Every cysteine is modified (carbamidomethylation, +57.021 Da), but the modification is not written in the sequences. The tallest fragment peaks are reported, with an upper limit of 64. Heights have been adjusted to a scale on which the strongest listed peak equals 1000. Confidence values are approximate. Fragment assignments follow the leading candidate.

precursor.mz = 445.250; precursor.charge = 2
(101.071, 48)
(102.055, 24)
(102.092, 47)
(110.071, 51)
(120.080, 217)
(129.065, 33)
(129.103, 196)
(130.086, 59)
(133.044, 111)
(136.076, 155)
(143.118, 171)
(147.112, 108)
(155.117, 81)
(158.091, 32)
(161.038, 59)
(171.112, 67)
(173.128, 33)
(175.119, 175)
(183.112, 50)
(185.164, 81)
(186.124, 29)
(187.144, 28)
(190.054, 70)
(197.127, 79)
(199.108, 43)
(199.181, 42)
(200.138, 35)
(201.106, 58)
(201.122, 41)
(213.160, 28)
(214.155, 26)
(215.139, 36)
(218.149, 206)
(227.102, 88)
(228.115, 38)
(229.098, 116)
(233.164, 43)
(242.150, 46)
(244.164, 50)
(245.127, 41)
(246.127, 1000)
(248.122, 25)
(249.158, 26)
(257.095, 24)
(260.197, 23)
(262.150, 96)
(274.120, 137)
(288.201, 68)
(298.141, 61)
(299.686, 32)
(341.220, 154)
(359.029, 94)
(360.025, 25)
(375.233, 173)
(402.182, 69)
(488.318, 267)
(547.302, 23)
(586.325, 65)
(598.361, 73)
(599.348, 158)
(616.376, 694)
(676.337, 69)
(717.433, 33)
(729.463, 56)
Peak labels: 101.071 is immonium Q | 133.044 is a1 | 158.091 is y1-NH3 | 173.128 is internal LS-CO | 175.119 is y1 | 183.112 is internal LS-H2O | 201.122 is internal LS | 214.155 is internal IQ-CO | 242.150 is internal IQ | 245.127 is y2-NH3 | 246.127 is a2 | 262.150 is y2 | 274.120 is b2 | 299.686 is y5-H2O++ | 375.233 is y3 | 402.182 is b3 | 488.318 is y4 | 598.361 is y5-H2O | 599.348 is y5-NH3 | 616.376 is y5 | 729.463 is y6
Candidate: CIQILSR
Reliability: confident
Other possibilities: -
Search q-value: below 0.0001; Measured neutral mass: 888.485 Da; Order taken from the database: none

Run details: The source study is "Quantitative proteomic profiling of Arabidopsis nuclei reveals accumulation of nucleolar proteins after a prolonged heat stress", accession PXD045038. Origin (species): Arabidopsis thaliana. Conditions of this sample: strain: Col-0; material: seedling nuclei; time: 15-day-old seedlings; medium: MS medium with 1% sucrose; extract: nuclear protein extract. Protease used: trypsin. Which instrument? Q Exactive Plus.